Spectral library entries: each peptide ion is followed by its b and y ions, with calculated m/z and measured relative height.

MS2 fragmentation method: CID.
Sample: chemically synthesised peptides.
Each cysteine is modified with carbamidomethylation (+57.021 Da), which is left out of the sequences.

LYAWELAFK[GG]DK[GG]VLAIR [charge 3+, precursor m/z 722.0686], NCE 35
277.15[0.15] [b2]
288.20[0.03] [y2]
348.19[0.09] [b3]
359.24[0.10] [y3]
407.27[0.06] [y6^2+]
464.78[0.09] [y7^2+]
472.32[0.25] [y4]
534.27[0.05] [b4]
571.39[0.19] [y5]
585.85[0.16] [y8^2+]
618.82[0.04] [b9^2+]
659.39[0.45] [y9^2+]
663.31[0.08] [b5]
676.34[0.03] [b10^2+]
694.90[0.31] [y10^2+]
751.45[0.31] [y11^2+]
776.40[0.07] [b6]
797.41[0.08] [b11^2+]
813.53[0.06] [y6]
815.97[0.26] [y12^2+]
847.43[0.23] [b7]
903.48[0.06] [b13^2+]
909.01[0.77] [y13^2+]
928.56[0.05] [y7]
939.00[0.03] [b14^2+]
944.53[1.00] [y14^2+]
994.50[0.06] [b8]
995.54[0.07] [b15^2+]
1026.06[0.17] [y15^2+]
1170.70[0.01] [y8]
1236.64[0.03] [b9]
1317.76[0.02] [y9]
1351.67[0.02] [b10]

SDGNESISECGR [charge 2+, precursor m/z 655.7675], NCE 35
203.07[0.01] [b2]
232.14[0.04] [y2]
260.09[0.02] [b3]
374.13[0.05] [b4]
392.17[0.20] [y3]
469.21[0.03] [y8^2+]
503.17[0.18] [b5]
521.21[0.18] [y4]
526.23[0.02] [y9^2+]
554.74[0.25] [y10^2+]
590.21[0.07] [b6]
608.25[1.00] [y5]
703.29[0.18] [b7]
721.33[0.22] [y6]
790.32[0.03] [b8]
808.36[0.57] [y7]
919.36[0.03] [b9]
937.40[0.15] [y8]
1051.45[0.02] [y9]
1079.39[0.02] [b10]
1108.47[0.03] [y10]
1136.42[0.02] [b11]

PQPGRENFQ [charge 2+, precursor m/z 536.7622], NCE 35
226.12[0.26] [b2]
424.21[0.12] [y7^2+]
463.73[0.03] [b8^2+]
847.41[1.00] [y7]
926.45[0.02] [b8]

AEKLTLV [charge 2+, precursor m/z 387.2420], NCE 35
118.09[0.17] [y1]
201.09[0.23] [b2]
231.17[0.12] [y2]
329.18[0.18] [b3]
332.22[0.04] [y3]
351.72[0.02] [y6^2+]
442.27[0.05] [b4]
445.30[0.05] [y4]
543.31[0.17] [b5]
573.40[0.62] [y5]
656.40[1.00] [b6]
702.44[0.04] [y6]

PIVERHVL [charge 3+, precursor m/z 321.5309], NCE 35
132.10[0.16] [y1]
184.62[0.02] [y3^2+]
211.14[0.11] [b2]
231.17[0.13] [y2]
262.67[0.12] [y4^2+]
298.18[0.01] [b5^2+]
310.21[0.02] [b3]
366.71[1.00] [b6^2+]
368.23[0.15] [y3]
376.72[0.60] [y6^2+]
416.25[0.81] [b7^2+]
433.27[0.67] [y7^2+]
439.26[0.04] [b4]
524.33[0.01] [y4]
595.36[0.02] [b5]
732.42[0.02] [b6]